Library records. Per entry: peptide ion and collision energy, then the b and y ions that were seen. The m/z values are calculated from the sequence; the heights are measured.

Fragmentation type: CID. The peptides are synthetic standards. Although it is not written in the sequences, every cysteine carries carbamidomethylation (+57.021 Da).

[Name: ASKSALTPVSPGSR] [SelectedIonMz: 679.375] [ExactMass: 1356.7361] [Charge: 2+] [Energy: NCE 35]
> 287.171  3 [b3]
> 374.203  4 [b4]
> 400.717  4 [y8(2+)]
> 416.225  12 [y4]
> 428.250  1 [b9(2+)]
> 445.241  7 [b5]
> 503.257  11 [y5]
> 558.325  24 [b6]
> 600.341  15 [y12(2+)]
> 602.326  2 [y6]
> 643.857  4 [y13(2+)]
> 659.372  39 [b7]
> 699.378  100 [y7]
> 756.425  1 [b8]
> 800.426  58 [y8]
> 855.493  5 [b9]
> 913.510  25 [y9]
> 942.525  7 [b10]
> 984.547  15 [y10]
> 1071.579  25 [y11]

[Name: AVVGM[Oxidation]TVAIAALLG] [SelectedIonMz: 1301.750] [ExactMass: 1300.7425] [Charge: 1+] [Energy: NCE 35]
> 858.475  4 [b9]
> 929.512  5 [b10]
> 1000.550  16 [b11]
> 1113.634  51 [b12]
> 1226.718  100 [b13]

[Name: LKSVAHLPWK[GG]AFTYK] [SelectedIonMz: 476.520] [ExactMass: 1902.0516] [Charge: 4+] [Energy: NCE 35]
> 147.113  2 [y1]
> 242.186  12 [b2]
> 279.650  6 [y4(2+)]
> 310.176  12 [y2]
> 315.168  5 [y5(2+)]
> 318.695  18 [b6(2+)]
> 329.218  1 [b3]
> 344.871  2 [b9(3+)]
> 353.187  2 [y7(3+)]
> 375.237  36 [b7(2+)]
> 385.538  8 [y8(3+)]
> 411.224  38 [y3]
> 423.763  8 [b8(2+)]
> 425.584  54 [b10(3+)]
> 428.287  2 [b4]
> 436.237  10 [y6(2+)]
> 449.263  100 [b11(3+)]
> 468.919  2 [y10(3+)]
> 492.598  6 [y11(3+)]
> 498.286  23 [b12(3+)]
> 499.324  10 [b5]
> 516.803  34 [b9(2+)]
> 525.621  43 [y12(3+)]
> 529.277  5 [y7(2+)]
> 531.968  9 [b13(3+)]
> 554.631  66 [y13(3+)]
> 558.292  71 [y4]
> 577.803  63 [y8(2+)]
> 586.323  9 [b14(3+)]
> 597.330  90 [y14(3+)]
> 629.329  92 [y5]
> 634.345  8 [y9(2+)]
> 636.383  18 [b6]
> 637.872  18 [b10(2+)]
> 673.391  7 [b11(2+)]
> 702.875  2 [y10(2+)]
> 738.393  5 [y11(2+)]
> 746.925  4 [b12(2+)]
> 749.467  10 [b7]
> 797.449  1 [b13(2+)]
> 831.444  2 [y13(2+)]
> 871.467  2 [y6]

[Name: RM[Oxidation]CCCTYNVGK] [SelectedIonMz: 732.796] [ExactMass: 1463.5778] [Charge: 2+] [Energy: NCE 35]
> 303.203  29 [y3]
> 304.144  10 [b2]
> 341.182  2 [y6(2+)]
> 417.246  31 [y4]
> 421.197  29 [y7(2+)]
> 443.145  4 [b6(2+)]
> 464.174  4 [b3]
> 501.213  4 [y8(2+)]
> 524.677  12 [b7(2+)]
> 580.309  22 [y5]
> 581.228  31 [y9(2+)]
> 624.205  14 [b4]
> 631.233  69 [b9(2+)]
> 654.746  6 [y10(2+)]
> 659.743  14 [b10(2+)]
> 681.357  12 [y6]
> 784.236  16 [b5]
> 841.387  10 [y7]
> 885.283  43 [b6]
> 1001.418  8 [y8]
> 1048.347  71 [b7]
> 1161.449  8 [y9]
> 1162.390  67 [b8]
> 1261.458  100 [b9]
> 1308.484  4 [y10]
> 1318.479  35 [b10]

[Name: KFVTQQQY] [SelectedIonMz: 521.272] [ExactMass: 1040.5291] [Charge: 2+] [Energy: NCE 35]
> 182.081  29 [y1]
> 238.647  2 [b4(2+)]
> 276.171  6 [b2]
> 310.140  16 [y2]
> 366.706  12 [b6(2+)]
> 375.239  100 [b3]
> 430.735  46 [b7(2+)]
> 438.198  24 [y3]
> 476.287  28 [b4]
> 566.257  12 [y4]
> 604.345  42 [b5]
> 667.305  70 [y5]
> 732.404  41 [b6]
> 766.373  8 [y6]
> 860.462  70 [b7]

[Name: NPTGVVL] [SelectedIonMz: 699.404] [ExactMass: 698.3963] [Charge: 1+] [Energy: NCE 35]
> 231.170  1 [y2]
> 313.151  2 [b3]
> 370.172  6 [b4]
> 469.241  62 [b5]
> 488.308  4 [y5]
> 568.309  100 [b6]
> 585.361  8 [y6]

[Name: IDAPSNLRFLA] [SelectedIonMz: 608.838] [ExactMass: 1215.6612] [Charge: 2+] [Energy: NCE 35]
> 203.139  2 [y2]
> 229.118  13 [b2]
> 300.155  9 [b3]
> 310.200  1 [y5(2+)]
> 350.207  4 [y3]
> 367.221  2 [y6(2+)]
> 397.208  4 [b4]
> 410.737  2 [y7(2+)]
> 434.238  1 [b8(2+)]
> 459.264  35 [y8(2+)]
> 484.240  4 [b5]
> 494.782  54 [y9(2+)]
> 506.309  18 [y4]
> 507.772  18 [b9(2+)]
> 552.296  20 [y10(2+)]
> 564.314  100 [b10(2+)]
> 598.283  6 [b6]
> 619.393  7 [y5]
> 711.367  11 [b7]
> 733.436  13 [y6]
> 820.468  8 [y7]
> 867.468  7 [b8]
> 917.520  36 [y8]
> 988.557  10 [y9]
> 1014.537  8 [b9]
> 1103.584  4 [y10]

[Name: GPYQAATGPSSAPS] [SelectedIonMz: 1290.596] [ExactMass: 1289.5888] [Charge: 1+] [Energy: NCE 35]
> 545.257  5 [y6]
> 588.278  3 [b6]
> 602.278  9 [y7]
> 689.325  5 [b7]
> 703.326  12 [y8]
> 746.347  8 [b8]
> 774.363  6 [y9]
> 845.400  6 [y10]
> 930.432  5 [b10]
> 973.458  5 [y11]
> 1017.464  16 [b11]
> 1088.501  100 [b12]
> 1185.553  9 [b13]

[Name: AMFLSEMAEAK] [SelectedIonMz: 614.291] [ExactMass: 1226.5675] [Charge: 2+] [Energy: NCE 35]
> 203.085  12 [b2]
> 218.150  8 [y2]
> 347.193  15 [y3]
> 350.153  35 [b3]
> 418.230  15 [y4]
> 463.237  24 [b4]
> 513.252  55 [y9(2+)]
> 549.270  14 [y5]
> 550.269  14 [b5]
> 578.772  5 [y10(2+)]
> 678.313  25 [y6]
> 679.312  12 [b6]
> 765.345  100 [y7]
> 810.352  9 [b7]
> 878.429  43 [y8]
> 881.390  20 [b8]
> 1010.432  14 [b9]
> 1025.497  74 [y9]
> 1081.469  8 [b10]